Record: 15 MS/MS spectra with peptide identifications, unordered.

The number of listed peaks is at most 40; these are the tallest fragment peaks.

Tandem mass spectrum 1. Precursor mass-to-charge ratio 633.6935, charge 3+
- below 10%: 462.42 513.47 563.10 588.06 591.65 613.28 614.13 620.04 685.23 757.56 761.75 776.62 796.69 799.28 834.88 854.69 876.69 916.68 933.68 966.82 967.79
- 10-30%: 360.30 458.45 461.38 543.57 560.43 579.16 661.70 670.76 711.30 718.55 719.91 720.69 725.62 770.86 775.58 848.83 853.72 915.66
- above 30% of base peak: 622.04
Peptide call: GKVDILVAGIGTGGTVTGAGR - 99%
PTMs: none
Molecular formula: C81H143N25O27
Precursor mass error: +0.1 ppm
Neutral mass: 1898.059 Da
Annotated peaks:
y4: 360.30
y11-H2O++: 458.45
y5: 461.38
y5 isotope: 462.42
b5: 513.47
y6: 560.43
b12++: 563.10
y14-H2O++: 579.16
y14++: 588.06
b13++: 591.65
b14++: 620.04
b15-H2O++ or y7: 661.70
b15++: 670.76
y16-H2O++: 685.23
b16-H2O++: 711.30
y8: 718.55
b7: 725.62
y9-H2O: 757.56
b17-H2O++: 761.75
b17++: 770.86
y9: 775.58
y9 isotope: 776.62
b8: 796.69
b19++: 834.88
y19-H2O++: 848.83
b9: 853.72
b9 isotope: 854.69
y10: 876.69
y11-H2O: 915.66
y11-H2O isotope: 916.68
y11: 933.68
b10: 966.82
b10 isotope: 967.79

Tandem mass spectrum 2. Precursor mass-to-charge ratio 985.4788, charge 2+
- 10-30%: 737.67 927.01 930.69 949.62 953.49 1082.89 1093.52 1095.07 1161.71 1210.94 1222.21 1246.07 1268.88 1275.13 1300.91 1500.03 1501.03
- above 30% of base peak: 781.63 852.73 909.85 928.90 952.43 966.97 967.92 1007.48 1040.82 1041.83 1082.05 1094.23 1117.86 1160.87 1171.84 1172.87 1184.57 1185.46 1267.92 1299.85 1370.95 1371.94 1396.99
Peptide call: NPGASFEGGIMTAFSAVSAR - 90%
PTMs: none
Molecular formula: C85H132N24O28S
Precursor mass error: +3.4 ppm
Neutral mass: 1968.943 Da
Annotated peaks:
y7: 737.67
y9: 909.85
y19++: 928.90
b10: 930.69
y10: 1040.82
y10 isotope: 1041.83
y12: 1210.94
y13: 1267.92
y13 isotope: 1268.88
y14: 1396.99

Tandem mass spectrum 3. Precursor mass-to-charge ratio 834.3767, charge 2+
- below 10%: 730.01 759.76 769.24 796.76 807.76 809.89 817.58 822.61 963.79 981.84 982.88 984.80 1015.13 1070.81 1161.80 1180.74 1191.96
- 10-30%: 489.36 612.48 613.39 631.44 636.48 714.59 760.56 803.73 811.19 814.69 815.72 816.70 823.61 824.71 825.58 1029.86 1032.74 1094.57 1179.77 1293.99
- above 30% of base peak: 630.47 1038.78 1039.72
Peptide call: MENPGTPSFAFPEMI - 90%
PTMs: none
Molecular formula: C75H110N16O23S2
Precursor mass error: +1.0 ppm
Neutral mass: 1666.739 Da
Annotated peaks:
y4: 489.36
b6-H2O: 612.48
b6-NH3: 613.39
b6: 630.47
b6 isotope: 631.44
y5: 636.48
b8-H2O: 796.76
b8: 814.69
b10: 1032.74
y9: 1038.78
y9 isotope: 1039.72
b11-H2O: 1161.80
b11: 1179.77
b11 isotope: 1180.74
y12: 1293.99

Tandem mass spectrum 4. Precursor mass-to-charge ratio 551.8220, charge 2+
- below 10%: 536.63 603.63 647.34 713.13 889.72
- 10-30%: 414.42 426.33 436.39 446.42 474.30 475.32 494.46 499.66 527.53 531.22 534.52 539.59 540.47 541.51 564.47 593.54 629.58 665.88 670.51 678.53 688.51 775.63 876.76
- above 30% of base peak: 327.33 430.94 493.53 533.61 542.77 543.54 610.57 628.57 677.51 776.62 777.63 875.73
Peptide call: NLVVLAGFNR - 99%
PTMs: none
Molecular formula: C50H83N15O13
Precursor mass error: -0.0 ppm
Neutral mass: 1101.629 Da
Annotated peaks:
b3: 327.33
b4: 426.33
y3: 436.39
y4: 493.53
y4 isotope: 494.46
b5: 539.59
b5 isotope: 540.47
p-H2O++: 542.77
y5: 564.47
b6-NH3: 593.54
b6: 610.57
y6: 677.51
y6 isotope: 678.53
y7: 776.62
y7 isotope: 777.63
y8: 875.73
y8 isotope: 876.76

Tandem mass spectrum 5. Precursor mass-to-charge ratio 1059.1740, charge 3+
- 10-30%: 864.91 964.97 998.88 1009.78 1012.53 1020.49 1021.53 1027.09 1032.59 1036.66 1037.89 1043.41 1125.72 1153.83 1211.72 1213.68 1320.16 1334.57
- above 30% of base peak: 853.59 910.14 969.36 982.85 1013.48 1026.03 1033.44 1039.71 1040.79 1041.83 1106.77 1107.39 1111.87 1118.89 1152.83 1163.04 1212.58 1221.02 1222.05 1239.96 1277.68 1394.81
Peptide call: KIEEAVEQAIQWLDQNQLGEADEFEDK - 90%
PTMs: none
Molecular formula: C138H211N35O51
Precursor mass error: +0.3 ppm
Neutral mass: 3174.500 Da
Annotated peaks:
y7: 853.59
y16++: 969.36
b9: 998.88
y17++: 1033.44
y9: 1039.71
y9 isotope: 1040.79
b10: 1111.87
y10: 1152.83
y10 isotope: 1153.83
b11: 1239.96
y12: 1394.81

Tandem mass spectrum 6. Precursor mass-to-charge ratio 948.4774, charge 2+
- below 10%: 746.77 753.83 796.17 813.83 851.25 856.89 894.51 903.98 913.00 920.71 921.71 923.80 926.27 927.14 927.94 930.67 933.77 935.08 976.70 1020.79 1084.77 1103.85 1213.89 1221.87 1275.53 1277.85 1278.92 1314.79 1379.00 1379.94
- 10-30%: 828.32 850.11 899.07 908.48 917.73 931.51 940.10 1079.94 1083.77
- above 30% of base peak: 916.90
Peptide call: IQYLTGHYTNM[Oxidation]AQAIR - 90%
PTMs: oxidation on M11
Molecular formula: C83H130N24O25S
Precursor mass error: +2.3 ppm
Neutral mass: 1894.940 Da
Annotated peaks:
y14++: 828.32
y8: 920.71
b8: 976.70
y9: 1083.77
y9 isotope: 1084.77
y11: 1277.85
y11 isotope: 1278.92
y12: 1379.00
y12 isotope: 1379.94

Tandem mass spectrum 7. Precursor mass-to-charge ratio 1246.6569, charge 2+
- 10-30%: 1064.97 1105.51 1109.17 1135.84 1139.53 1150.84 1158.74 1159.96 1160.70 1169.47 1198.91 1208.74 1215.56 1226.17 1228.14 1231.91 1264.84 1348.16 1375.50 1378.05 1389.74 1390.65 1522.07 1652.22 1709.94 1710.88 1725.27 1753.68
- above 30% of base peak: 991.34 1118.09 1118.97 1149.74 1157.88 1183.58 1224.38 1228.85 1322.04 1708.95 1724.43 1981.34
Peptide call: EEPLIFLESLGEANLLFLEGMK - 90%
PTMs: none
Molecular formula: C115H182N24O35S
Precursor mass error: +2.9 ppm
Neutral mass: 2491.299 Da
Annotated peaks:
y9: 1064.97
y20++: 1118.09
y10: 1135.84
b11: 1228.85
y11: 1264.84
y12: 1322.04
y14: 1522.07

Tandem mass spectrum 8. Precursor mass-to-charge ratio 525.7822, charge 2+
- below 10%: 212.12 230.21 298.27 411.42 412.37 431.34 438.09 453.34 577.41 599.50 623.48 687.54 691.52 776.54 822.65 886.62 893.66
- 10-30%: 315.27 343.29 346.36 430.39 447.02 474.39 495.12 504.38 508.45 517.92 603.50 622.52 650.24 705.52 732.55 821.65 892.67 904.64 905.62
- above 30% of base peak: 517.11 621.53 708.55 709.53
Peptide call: GTALSFQAQK - 99%
PTMs: none
Molecular formula: C46H75N13O15
Precursor mass error: -0.7 ppm
Neutral mass: 1049.550 Da
Annotated peaks:
b3: 230.21
a4: 315.27
b4: 343.29
y3: 346.36
y7++: 411.42
b5-H2O: 412.37
b5: 430.39
b5 isotope: 431.34
y8-H2O++: 438.09
y8++: 447.02
y4: 474.39
p-H2O++: 517.11
b6: 577.41
y5-H2O: 603.50
y5: 621.53
y5 isotope: 622.52
b7-H2O: 687.54
y6-NH3: 691.52
b7: 705.52
y6: 708.55
y6 isotope: 709.53
b8: 776.54
y7: 821.65
y7 isotope: 822.65
b9-H2O: 886.62
y8: 892.67
y8 isotope: 893.66
b9: 904.64
b9 isotope: 905.62

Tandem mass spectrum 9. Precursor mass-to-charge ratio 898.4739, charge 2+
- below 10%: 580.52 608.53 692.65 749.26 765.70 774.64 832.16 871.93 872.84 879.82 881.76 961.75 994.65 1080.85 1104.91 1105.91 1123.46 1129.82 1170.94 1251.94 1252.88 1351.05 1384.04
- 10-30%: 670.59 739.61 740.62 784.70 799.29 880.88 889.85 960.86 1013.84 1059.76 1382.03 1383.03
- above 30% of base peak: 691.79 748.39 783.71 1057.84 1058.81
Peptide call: WDLPNLPADTQVWIK - 99%
PTMs: none
Molecular formula: C85H126N20O23
Precursor mass error: +1.5 ppm
Neutral mass: 1794.933 Da
Annotated peaks:
b5-H2O: 608.53
y12++: 691.79
b6: 739.61
b6 isotope: 740.62
y13++: 748.39
y6: 774.64
a8: 879.82
y8: 960.86
y8 isotope: 961.75
a9: 994.65
y9: 1057.84
y9 isotope: 1058.81
b10-H2O: 1105.91
y10: 1170.94
b11: 1251.94
b12: 1351.05
y12: 1382.03
y12 isotope: 1383.03

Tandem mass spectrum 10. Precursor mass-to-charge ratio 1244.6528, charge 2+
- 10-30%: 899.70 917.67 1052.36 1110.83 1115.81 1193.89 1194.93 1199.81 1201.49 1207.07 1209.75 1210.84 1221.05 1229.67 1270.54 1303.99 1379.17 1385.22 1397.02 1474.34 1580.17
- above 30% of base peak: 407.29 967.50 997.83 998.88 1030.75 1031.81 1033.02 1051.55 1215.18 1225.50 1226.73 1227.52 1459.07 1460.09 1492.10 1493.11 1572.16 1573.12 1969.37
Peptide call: QFTPTAGTLIYNAISSTTTIFQL - 90%
PTMs: none
Molecular formula: C114H178N26O36
Precursor mass error: +0.5 ppm
Neutral mass: 2487.291 Da
Annotated peaks:
y3: 407.29
b9-H2O: 899.70
b9: 917.67
y9: 997.83
y9 isotope: 998.88
b10: 1030.75
b10 isotope: 1031.81
y10: 1110.83
b11: 1193.89
b13: 1379.17
y13: 1459.07
y13 isotope: 1460.09
b14: 1492.10
b14 isotope: 1493.11
y14: 1572.16
y14 isotope: 1573.12
b19: 1969.37

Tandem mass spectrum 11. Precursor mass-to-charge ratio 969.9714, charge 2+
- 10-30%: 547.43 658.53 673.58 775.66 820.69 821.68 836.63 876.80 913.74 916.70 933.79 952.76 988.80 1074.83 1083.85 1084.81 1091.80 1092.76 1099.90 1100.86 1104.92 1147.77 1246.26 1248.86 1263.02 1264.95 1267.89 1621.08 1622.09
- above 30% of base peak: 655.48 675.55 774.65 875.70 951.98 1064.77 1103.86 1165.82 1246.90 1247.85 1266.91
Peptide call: [Acetyl]-AQSGSSIYDLTVQDIDGK - 99%
PTMs: acetylation on the N-terminus
Molecular formula: C82H131N21O33
Precursor mass error: +3.3 ppm
Neutral mass: 1937.928 Da
Annotated peaks:
y5: 547.43
b7-H2O: 655.48
y6-NH3: 658.53
b7: 673.58
y6: 675.55
y7: 774.65
y7 isotope: 775.66
b8: 836.63
y8: 875.70
y8 isotope: 876.80
y17++: 913.74
y9: 988.80
b10: 1064.77
y10: 1103.86
y10 isotope: 1104.92
b11-H2O: 1147.77
b11: 1165.82
b12-H2O: 1246.90
b12-H2O isotope: 1247.85
b12: 1264.95
y11: 1266.91
y11 isotope: 1267.89
b15: 1621.08
b15 isotope: 1622.09

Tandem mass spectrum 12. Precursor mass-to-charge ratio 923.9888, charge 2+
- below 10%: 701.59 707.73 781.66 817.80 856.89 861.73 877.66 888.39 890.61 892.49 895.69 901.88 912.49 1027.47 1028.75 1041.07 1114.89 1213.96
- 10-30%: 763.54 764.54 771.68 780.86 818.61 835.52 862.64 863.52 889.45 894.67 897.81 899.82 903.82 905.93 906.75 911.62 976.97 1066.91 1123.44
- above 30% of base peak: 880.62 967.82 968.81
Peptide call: EGFGENFVPVGPLFPLK - 90%
PTMs: none
Molecular formula: C90H131N19O23
Precursor mass error: -1.9 ppm
Neutral mass: 1845.963 Da
Annotated peaks:
b7-H2O: 763.54
y7: 771.68
b8-H2O: 862.64
b8-NH3: 863.52
b8: 880.62
y9: 967.82
y9 isotope: 968.81
y10: 1066.91
y11: 1213.96

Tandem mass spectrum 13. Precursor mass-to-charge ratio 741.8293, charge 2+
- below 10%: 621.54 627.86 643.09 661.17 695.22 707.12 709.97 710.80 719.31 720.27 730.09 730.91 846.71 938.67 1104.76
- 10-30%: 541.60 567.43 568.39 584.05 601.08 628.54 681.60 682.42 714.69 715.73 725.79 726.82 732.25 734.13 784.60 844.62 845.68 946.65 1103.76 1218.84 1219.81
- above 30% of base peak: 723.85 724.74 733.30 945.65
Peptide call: YTDGTTYNGFTSR - 99%
PTMs: none
Molecular formula: C64H91N17O24
Precursor mass error: +1.2 ppm
Neutral mass: 1481.644 Da
Annotated peaks:
y5: 567.43
b6-H2O: 621.54
y6: 681.60
p-H2O++: 733.30
b7-H2O: 784.60
y7: 844.62
y8: 945.65
y8 isotope: 946.65
y10: 1103.76
y10 isotope: 1104.76
y11: 1218.84
y11 isotope: 1219.81

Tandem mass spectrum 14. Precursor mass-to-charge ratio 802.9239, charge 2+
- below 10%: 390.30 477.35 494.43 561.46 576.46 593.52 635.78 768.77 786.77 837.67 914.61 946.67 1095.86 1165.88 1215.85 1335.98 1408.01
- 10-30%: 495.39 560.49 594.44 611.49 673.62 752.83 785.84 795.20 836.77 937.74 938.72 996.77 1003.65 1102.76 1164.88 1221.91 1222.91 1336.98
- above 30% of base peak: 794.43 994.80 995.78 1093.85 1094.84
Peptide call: TPANGAVGTYLGLSGAR - 99%
PTMs: none
Molecular formula: C69H113N21O23
Precursor mass error: +0.9 ppm
Neutral mass: 1603.833 Da
Annotated peaks:
y4: 390.30
b6-H2O: 494.43
b6-NH3: 495.39
y6: 560.49
y6 isotope: 561.46
b7-H2O: 593.52
b7-NH3: 594.44
b7: 611.49
y7: 673.62
y16++: 752.83
y8: 836.77
y8 isotope: 837.67
b10-H2O: 914.61
y9: 937.74
y10: 994.80
y10 isotope: 995.78
y11: 1093.85
y11 isotope: 1094.84
b12: 1102.76
y12: 1164.88
y12 isotope: 1165.88
b13: 1215.85
y13: 1221.91
y13 isotope: 1222.91
y14: 1335.98

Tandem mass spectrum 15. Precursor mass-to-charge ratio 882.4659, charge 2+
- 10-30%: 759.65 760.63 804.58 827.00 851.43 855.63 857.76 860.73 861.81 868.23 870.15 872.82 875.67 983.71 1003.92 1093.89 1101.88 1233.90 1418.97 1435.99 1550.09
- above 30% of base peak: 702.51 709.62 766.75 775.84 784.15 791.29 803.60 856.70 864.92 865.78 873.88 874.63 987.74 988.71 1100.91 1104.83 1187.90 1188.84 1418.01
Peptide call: TLFNTSLLATSTTEHK - 90%
PTMs: none
Molecular formula: C77H126N20O27
Precursor mass error: +4.0 ppm
Neutral mass: 1762.917 Da
Annotated peaks:
y6: 702.51
b7-H2O: 759.65
y14++: 775.84
y7: 803.60
y7 isotope: 804.58
p-H2O++: 873.88
y8: 874.63
y8 isotope: 875.67
y9: 987.74
y9 isotope: 988.71
y10: 1100.91
y10 isotope: 1101.88
y11: 1187.90
y11 isotope: 1188.84
b12-NH3: 1233.90
y14: 1550.09

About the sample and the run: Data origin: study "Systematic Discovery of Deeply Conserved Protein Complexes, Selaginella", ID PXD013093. The biological source of the sample is Selaginella moellendorffii. Co-fractionation mass spectrometry of a native protein extract from the spike moss Selaginella moellendorffii to discover conserved protein complexes. One extract from green tissue was separated by size exclusion chromatography and by a triple-column ion exchange series, and each fraction was analysed by LC-MS/MS. Enzymatic digestion was performed using trypsin. Instrument used: Orbitrap Fusion Lumos. MS2 resolution: low (0.5 m/z tolerance).